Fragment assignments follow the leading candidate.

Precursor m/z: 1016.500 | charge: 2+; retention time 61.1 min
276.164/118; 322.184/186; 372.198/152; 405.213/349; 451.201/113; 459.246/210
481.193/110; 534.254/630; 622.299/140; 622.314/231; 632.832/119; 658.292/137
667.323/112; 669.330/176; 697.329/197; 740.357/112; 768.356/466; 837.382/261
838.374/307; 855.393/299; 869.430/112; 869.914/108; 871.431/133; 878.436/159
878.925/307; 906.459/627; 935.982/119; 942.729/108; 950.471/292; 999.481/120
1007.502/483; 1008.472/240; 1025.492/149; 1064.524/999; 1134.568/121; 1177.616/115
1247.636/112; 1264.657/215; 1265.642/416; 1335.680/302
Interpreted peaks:
322.184: y2
459.246: y3
622.314: y4
906.459: y8
1007.502: y9
1064.524: y10
1177.616: y11
1264.657: y12
632.832: y12²⁺
1335.680: y13
878.436: y16²⁺
405.213: b3
534.254: b4
697.329: b5
768.356: b6
855.393: b7
1025.492: b9
1247.636: y12-NH3
869.430: y16-H2O²⁺
869.914: y16-NH3²⁺
837.382: b7-H2O
838.374: b7-NH3
950.471: b8-H2O
1008.472: b9-NH3
740.357: a6
Candidate: YLQEYASLGTGGGIYHFR
Probability: 0.99
PTMs: none | Theoretical neutral mass: 2030.9850 Da

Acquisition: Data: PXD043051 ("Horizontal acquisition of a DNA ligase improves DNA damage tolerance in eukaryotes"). In terms of species, the sample is from Adineta vaga. The enzyme used for digestion was trypsin. The peptides were measured on timsTOF Pro.